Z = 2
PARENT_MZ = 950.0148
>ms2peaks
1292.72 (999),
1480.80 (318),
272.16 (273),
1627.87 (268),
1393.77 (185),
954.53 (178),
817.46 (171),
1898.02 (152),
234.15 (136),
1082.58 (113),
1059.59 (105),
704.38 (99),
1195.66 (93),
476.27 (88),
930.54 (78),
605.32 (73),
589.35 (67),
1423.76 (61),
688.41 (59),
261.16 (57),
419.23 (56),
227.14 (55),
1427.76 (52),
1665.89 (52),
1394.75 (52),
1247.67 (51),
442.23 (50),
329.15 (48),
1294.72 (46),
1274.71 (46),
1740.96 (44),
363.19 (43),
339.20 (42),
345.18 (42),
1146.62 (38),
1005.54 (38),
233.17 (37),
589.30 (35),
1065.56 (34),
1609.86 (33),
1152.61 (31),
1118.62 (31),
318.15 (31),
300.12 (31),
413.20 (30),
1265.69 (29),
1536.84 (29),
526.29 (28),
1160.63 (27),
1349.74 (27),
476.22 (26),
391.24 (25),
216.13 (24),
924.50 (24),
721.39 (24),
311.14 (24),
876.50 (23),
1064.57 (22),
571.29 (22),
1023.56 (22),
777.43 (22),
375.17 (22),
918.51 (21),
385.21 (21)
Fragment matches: y2-H2O+ (216.13), int(IF-CO) (233.17), y2+ (234.15), int(IF) (261.16), b3+ (272.16), int(PLQ) (339.20), y3-H2O+ (345.18), y3+ (363.19), a4+ (391.24), b4+ (419.23), y4+ (476.27), b6-H2O+ (589.30), int(PLQHI) (589.35), y5+ (605.32), int(PLQHIV) (688.41), y6+ (704.38), y7+ (817.46), y8+ (954.53), y9-NH3+ (1065.56), b11+ (1195.66), y11-H2O+ (1274.71), y11+ (1292.72), b12+ (1294.72), y12+ (1393.77), b13+ (1423.76), y13+ (1480.80), b14+ (1536.84), y14-H2O+ (1609.86), y14+ (1627.87), b15+ (1665.89), y15+ (1740.96)
Match: SAIFSTPLQHIVELESK (confidence 0.99)
Modifications: none; Molecular formula: C86H139N21O27; Theoretical neutral mass: 1898.0149 Da; Precursor error: +0.1 ppm; Intensity explained: 73%; Backbone bonds with an ion: 12 of 16; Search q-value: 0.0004; Protein: Acetyl-CoA carboxylase (ACC1, Q00955); Precursor neutral mass: 1898.015 Da; Residues whose order the peaks leave open: S1-A2, P7-Q9, S16-K17

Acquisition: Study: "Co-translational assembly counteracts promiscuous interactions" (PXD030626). Material from Saccharomyces cerevisiae was analysed. The study asks whether structural motifs in yeast nucleoporins drive co-translational assembly of nuclear pore subcomplexes. Quantitative mass spectrometry of StrepII-tagged Nsp1 pull-downs compared complex composition between Nup57 wild-type and Nup57 mutant strains (alpha-beta domain deletion and CCS1 chimeras with Nup82). Sample conditions: material: affinity pull-down eluate. enzyme=trypsin. The instrument used was Orbitrap Fusion Lumos. Fragment m/z values are singly charged equivalents where a charge could be assigned, and as recorded otherwise.